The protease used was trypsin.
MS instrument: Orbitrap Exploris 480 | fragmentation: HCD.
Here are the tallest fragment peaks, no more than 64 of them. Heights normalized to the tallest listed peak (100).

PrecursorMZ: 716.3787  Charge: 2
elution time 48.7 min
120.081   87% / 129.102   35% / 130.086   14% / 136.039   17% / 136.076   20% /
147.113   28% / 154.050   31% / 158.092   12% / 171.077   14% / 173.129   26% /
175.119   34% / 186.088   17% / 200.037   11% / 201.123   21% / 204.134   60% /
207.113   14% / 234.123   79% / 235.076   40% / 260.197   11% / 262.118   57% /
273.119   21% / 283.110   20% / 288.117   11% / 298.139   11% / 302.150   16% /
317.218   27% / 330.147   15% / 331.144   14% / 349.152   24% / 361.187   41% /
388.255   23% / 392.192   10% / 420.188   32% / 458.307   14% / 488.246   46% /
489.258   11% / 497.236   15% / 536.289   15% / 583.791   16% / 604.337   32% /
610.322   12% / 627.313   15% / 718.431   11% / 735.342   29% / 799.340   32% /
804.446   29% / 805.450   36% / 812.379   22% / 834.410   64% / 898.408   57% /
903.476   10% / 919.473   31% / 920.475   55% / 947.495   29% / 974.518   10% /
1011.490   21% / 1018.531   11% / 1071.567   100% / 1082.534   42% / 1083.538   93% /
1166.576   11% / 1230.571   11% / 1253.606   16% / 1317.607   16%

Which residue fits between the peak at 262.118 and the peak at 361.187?
Measured gap 99.069 versus residue mass 99.068: a match to valine (V).

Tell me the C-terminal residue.
That is lysine (K).

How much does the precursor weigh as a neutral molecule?
A neutral mass of 1430.743 Da follows from (m/z − 1.00728) × 2.

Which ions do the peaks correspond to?
147.113 y1; 260.197 y2; 903.476 y8; 974.518 y9; 1071.567 y10; 536.289 y10++; 262.118 b2; 361.187 b3; 129.102 y1-H2O; 130.086 y1-NH3; 234.123 a2; 298.139 int(PAE); 497.236 int(PAEAQ); 610.322 int(PAEAQI); 120.081 immonium F

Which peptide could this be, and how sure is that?
- NFVPAEAQISDIK	0.99
Likely also present: FSNAIVNTFM(ox)DR (2+), giving 175.119 y1; 349.152 b3; 420.188 b4; 799.340 y6; 898.408 y7; 1011.490 y8; 1082.534 y9